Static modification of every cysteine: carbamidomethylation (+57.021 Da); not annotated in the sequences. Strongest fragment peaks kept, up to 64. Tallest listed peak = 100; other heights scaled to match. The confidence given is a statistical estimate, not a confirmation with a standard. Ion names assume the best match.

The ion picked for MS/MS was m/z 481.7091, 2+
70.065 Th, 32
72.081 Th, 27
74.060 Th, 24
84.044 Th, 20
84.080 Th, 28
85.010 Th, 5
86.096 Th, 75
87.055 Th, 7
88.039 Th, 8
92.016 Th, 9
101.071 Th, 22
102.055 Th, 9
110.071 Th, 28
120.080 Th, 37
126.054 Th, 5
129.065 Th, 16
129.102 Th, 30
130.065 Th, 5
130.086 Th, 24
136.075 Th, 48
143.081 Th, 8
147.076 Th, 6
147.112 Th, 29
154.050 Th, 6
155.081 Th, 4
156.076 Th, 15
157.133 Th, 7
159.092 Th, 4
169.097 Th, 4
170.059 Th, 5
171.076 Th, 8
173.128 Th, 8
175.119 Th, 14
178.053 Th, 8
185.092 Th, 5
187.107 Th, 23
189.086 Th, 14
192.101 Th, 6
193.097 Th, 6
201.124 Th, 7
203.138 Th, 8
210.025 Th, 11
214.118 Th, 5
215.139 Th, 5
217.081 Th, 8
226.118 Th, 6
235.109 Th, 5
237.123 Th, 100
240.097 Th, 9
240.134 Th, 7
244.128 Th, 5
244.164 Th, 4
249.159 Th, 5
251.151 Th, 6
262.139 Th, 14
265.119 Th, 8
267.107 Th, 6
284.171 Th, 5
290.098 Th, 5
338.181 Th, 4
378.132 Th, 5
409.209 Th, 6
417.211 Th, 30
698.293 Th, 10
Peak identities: 147.112 y(1); 262.139 y(2); 409.209 y(3); 698.293 y(6); 265.119 b(2); 129.102 y(1)-H2O; 130.086 y(1)-NH3; 244.128 y(2)-H2O; 74.060 a(1); 237.123 a(2); 290.098 int SSD; 378.132 int DFD; 84.080 K-NH3 immonium; 88.039 D immonium; 120.080 F immonium; 136.075 Y immonium
Shortlist:
* TYSSDFDK	0.90
Modifications: none | Calculated mass: 961.4029 Da | Precursor mass error: +0.8 ppm | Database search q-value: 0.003 | Protein match: RIKEN cDNA 2810408A11 gene (2810408A11Rik, Q6NSU2) | Location: 238-245 | Species: Mus musculus | Order not shown by the fragments: T1-Y2, S3-D5

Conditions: The material is from Mus musculus. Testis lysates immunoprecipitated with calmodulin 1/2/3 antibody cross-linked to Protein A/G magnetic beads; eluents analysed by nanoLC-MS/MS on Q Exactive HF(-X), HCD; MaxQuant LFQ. Experimental condition: strain: C57BL/6J; material: testis; time: 8 weeks of age; extract: calmodulin immunoprecipitation eluate. The digest was prepared with trypsin. MS used: Q Exactive HF. These are deconvoluted peaks, so an ion of higher charge, the precursor included, can appear at its 1+ m/z.